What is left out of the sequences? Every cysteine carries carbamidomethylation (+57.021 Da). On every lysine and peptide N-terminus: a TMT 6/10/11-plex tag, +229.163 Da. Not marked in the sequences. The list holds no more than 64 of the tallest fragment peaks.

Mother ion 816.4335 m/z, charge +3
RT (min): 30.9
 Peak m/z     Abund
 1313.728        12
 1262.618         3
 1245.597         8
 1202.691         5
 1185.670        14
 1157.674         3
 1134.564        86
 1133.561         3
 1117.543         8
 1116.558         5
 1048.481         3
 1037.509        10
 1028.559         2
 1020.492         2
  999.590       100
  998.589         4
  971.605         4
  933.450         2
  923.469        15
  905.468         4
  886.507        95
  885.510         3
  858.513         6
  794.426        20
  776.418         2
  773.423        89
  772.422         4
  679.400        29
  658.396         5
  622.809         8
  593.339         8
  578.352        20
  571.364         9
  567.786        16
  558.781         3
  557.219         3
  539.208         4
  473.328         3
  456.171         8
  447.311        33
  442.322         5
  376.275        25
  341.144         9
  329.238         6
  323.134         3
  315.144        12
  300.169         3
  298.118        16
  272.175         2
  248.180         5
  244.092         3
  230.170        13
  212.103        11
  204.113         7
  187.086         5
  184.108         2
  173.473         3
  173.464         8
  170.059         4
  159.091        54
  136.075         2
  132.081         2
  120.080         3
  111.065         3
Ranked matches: {"VLESDIIWQPNEDTMAK": "99%"}
Chemical formula: C103[13C]8H177N23[15N]2O34S
Mass error: -1.3 ppm
Protein match: Transcriptional regulatory protein (CTHT_0027090, G0S6W3)
Residues: 231-247
Taxon: Chaetomium thermophilum
Observed mass: 2446.279 Da
Ions assigned: [(159.091, "Imm-W"), (184.108, "int. PN-CO"), (212.103, "int. PN"), (230.170, "whole tag"), (244.092, "int. NE"), (272.175, "int. IW-CO"), (300.169, "int. IW"), (315.144, "int. WQ"), (323.134, "int. PNE-H2O"), (329.238, "b1"), (341.144, "int. PNE"), (376.275, "y1"), (442.322, "b2"), (447.311, "y2"), (456.171, "int. PNED"), (557.219, "int. PNEDT"), (558.781, "y8-H2O++"), (567.786, "y8++"), (571.364, "b3"), (578.352, "y3"), (622.809, "y9-H2O++"), (658.396, "b4"), (679.400, "y4"), (773.423, "b5"), (776.418, "y5-H2O"), (794.426, "y5"), (858.513, "a6"), (886.507, "b6"), (923.469, "y6"), (999.590, "b7"), (1020.492, "y7-NH3"), (1037.509, "y7"), (1116.558, "y8-H2O"), (1117.543, "y8-NH3"), (1134.564, "y8"), (1157.674, "a8"), (1185.670, "b8"), (1245.597, "y9-NH3"), (1262.618, "y9"), (1313.728, "b9")]

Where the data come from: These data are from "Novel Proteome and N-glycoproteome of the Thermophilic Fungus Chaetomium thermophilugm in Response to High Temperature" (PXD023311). Sampled organism(s): Thermochaetoides thermophila. The sample: strain: CGMCC 3.17990; material: mycelium; medium: CCM medium; time: 3 days growth; temperature: 30, 50 and 55 °C mixed in one TMT set; fraction: 12. The enzyme used for digestion was trypsin. Peptides were fragmented with HCD and the spectra were recorded on Q Exactive Plus.